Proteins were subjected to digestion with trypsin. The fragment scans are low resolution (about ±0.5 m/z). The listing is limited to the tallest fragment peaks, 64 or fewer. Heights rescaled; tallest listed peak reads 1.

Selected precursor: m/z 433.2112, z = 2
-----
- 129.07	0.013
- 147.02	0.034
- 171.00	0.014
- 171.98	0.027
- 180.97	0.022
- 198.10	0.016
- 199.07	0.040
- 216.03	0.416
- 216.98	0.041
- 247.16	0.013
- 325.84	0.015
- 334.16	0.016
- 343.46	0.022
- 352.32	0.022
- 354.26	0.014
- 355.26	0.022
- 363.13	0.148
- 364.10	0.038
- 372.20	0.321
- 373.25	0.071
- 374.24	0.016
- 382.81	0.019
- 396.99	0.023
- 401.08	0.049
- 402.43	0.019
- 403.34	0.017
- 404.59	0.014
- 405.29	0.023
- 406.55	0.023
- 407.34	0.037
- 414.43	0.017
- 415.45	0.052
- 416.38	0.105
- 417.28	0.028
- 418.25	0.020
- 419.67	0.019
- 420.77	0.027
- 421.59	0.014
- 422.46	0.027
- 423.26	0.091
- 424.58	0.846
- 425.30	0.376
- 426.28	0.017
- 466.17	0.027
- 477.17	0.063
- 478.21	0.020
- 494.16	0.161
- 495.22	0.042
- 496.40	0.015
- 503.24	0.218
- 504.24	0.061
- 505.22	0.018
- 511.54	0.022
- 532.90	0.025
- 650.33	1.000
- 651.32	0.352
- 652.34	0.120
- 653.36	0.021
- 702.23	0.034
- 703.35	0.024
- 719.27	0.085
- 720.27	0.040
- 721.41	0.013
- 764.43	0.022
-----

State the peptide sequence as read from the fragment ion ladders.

The neutral mass is 864.408 Da for the 2+ precursor at m/z 433.2112.

The y ions, taken from the C-terminus, build up from water plus a proton (19.018):
y1 147.02: +128.00 = K/Q
y3 372.20: +225.18 = a mass that would fit K/Q + P
y4 503.24: +131.04 = M
y5 650.33: +147.09 = F
y6 764.43: +114.10 = N
Going from the last y ion to the whole peptide (MH+): 100.99 = T

b fragments, read from the N-terminus, starting with one proton (1.007):
b2 216.03: +215.02 = a mass that would fit K/Q + S, or N + T
b3 363.13: +147.10 = F
b4 494.16: +131.03 = M
b6 719.27: +225.11 = a mass that would fit K/Q + P
Going from the last b ion to the whole peptide (MH+ minus water): 128.13 = K/Q

From these steps alone: TNFM(225.11 Da)(K/Q).

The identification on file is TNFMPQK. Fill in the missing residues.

225.11: PQ, 225.111 by calculation
The whole peptide comes to 864.416 Da, against 864.408 measured.

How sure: high
Fragment ions: y5 (650.33), prec-H2O 2+ (424.58), b2 (216.03), y5 isotope (651.32), y3 (372.20), y4 (503.24), b4 (494.16), b3 (363.13), b6 (719.27), y3 isotope (373.25), b4-NH3 (477.17), y4 isotope (504.24), b4 isotope (495.22), b2-NH3 (199.07), b6 isotope (720.27), b3 isotope (364.10), y1 (147.02), b6-NH3 (702.23), a4 (466.17), y6 (764.43), y3-NH3 (355.26), b4-NH3 isotope (478.21)